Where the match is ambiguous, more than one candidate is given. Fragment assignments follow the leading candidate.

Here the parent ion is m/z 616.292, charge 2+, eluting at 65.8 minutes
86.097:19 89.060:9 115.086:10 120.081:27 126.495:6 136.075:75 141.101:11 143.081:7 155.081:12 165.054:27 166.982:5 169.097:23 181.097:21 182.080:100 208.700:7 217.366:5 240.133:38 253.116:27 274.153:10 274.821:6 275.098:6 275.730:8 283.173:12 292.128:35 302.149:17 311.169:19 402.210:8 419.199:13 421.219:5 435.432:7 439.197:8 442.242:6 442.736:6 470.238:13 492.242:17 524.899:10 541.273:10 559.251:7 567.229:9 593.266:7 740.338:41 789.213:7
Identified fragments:
ion	m/z
y1+	182.080
y2+	253.116
y5+	492.242
b2+	292.128
b3+	439.197
b5+	593.266
b6+	740.338
b2-NH3+	275.098
internal AA-CO	115.086
internal PA-CO	141.101
internal AA	143.081
internal PG	155.081
internal PA	169.097
internal PAA	240.133
internal FPG	302.149
internal PAAA	311.169
internal PGFPA	470.238
internal PGFPAA	541.273
immonium F	120.081
immonium Y	136.075
Proposed peptide: YQFPGFPAAAY
Est. probability: 0.99
Also possible: nothing close
PTMs: none
Share of listed intensity explained: 70%
Bonds covered: 6 of 10
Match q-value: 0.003
Source protein: RNA-binding protein Musashi homolog 2 (MSI2, Q96DH6)
Species: Homo sapiens
Residues the ladder does not order: Y1-Q2, P4-G5, P7-A9

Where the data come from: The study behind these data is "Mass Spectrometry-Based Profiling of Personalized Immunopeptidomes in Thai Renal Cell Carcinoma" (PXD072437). Sample: Homo sapiens. Immunopeptidomes of renal cell carcinoma tumours from 13 patients were profiled to find tumour-specific HLA class I ligands and neoantigens. Patient exome sequencing gave personalised protein databases. Peptides were identified by database search and de novo sequencing, and each tumour's peptides were fractionated and run as a fraction series. Which protease was used? None; the peptides were measured undigested. Tandem mass spectra were obtained on Q Exactive HF.